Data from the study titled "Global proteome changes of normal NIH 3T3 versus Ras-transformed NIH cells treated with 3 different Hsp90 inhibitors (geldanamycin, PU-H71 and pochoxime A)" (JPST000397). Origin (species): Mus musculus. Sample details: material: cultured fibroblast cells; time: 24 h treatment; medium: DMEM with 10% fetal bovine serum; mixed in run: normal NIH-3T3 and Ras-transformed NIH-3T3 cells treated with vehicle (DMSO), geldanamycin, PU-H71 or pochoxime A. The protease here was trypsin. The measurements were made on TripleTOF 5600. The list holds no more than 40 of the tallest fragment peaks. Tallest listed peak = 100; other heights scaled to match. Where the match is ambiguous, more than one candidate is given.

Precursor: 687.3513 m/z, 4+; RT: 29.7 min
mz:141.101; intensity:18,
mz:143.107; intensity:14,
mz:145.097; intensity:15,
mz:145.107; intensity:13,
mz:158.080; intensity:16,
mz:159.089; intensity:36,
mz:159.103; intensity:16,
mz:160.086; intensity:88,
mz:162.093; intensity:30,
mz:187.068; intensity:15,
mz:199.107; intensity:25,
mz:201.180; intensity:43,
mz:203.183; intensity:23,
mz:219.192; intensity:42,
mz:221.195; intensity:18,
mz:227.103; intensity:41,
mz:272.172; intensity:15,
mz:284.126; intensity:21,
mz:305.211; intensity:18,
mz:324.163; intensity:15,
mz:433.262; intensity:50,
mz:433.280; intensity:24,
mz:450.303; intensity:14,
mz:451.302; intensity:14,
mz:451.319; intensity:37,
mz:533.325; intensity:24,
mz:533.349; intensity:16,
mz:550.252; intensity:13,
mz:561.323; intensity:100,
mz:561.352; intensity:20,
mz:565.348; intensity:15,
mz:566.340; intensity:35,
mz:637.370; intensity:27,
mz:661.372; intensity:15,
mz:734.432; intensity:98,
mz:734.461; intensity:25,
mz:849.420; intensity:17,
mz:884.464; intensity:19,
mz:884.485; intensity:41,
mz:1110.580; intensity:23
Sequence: (+304.21)-QQPPEPEWIGDGEGTSPADK(+304.21)
Confidence: very likely
Modifications: an iTRAQ 8-plex tag on the N-terminus and an iTRAQ 8-plex tag on K20
Molecular formula: C106[13C]14H184N30[15N]2O41
Calculated mass: 2745.3707 Da
Precursor mass error: +2.0 ppm
Matched intensity: 41%
Cleavages seen: 7 of 19
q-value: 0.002
Taxon: Mus musculus
Order not fixed by the main ion series: Q1-Q2, P3-E5, P6-E7, W8-S16
Annotation:
mz:141.101; intensity:18; id:none,
mz:143.107; intensity:14; id:none,
mz:145.097; intensity:15; id:none,
mz:145.107; intensity:13; id:none,
mz:158.080; intensity:16; id:none,
mz:159.089; intensity:36; id:imm. W,
mz:159.103; intensity:16; id:none,
mz:160.086; intensity:88; id:none,
mz:162.093; intensity:30; id:none,
mz:187.068; intensity:15; id:none,
mz:199.107; intensity:25; id:none,
mz:201.180; intensity:43; id:none,
mz:203.183; intensity:23; id:none,
mz:219.192; intensity:42; id:none,
mz:221.195; intensity:18; id:none,
mz:227.103; intensity:41; id:none,
mz:272.172; intensity:15; id:none,
mz:284.126; intensity:21; id:int. PAD,
mz:305.211; intensity:18; id:whole tag,
mz:324.163; intensity:15; id:none,
mz:433.262; intensity:50; id:none,
mz:433.280; intensity:24; id:none,
mz:450.303; intensity:14; id:none,
mz:451.302; intensity:14; id:none,
mz:451.319; intensity:37; id:y1,
mz:533.325; intensity:24; id:a2,
mz:533.349; intensity:16; id:none,
mz:550.252; intensity:13; id:int. PPEPE,
mz:561.323; intensity:100; id:b2,
mz:561.352; intensity:20; id:none,
mz:565.348; intensity:15; id:none,
mz:566.340; intensity:35; id:y2,
mz:637.370; intensity:27; id:y3,
mz:661.372; intensity:15; id:none,
mz:734.432; intensity:98; id:y4,
mz:734.461; intensity:25; id:none,
mz:849.420; intensity:17; id:none,
mz:884.464; intensity:19; id:none,
mz:884.485; intensity:41; id:b5,
mz:1110.580; intensity:23; id:b7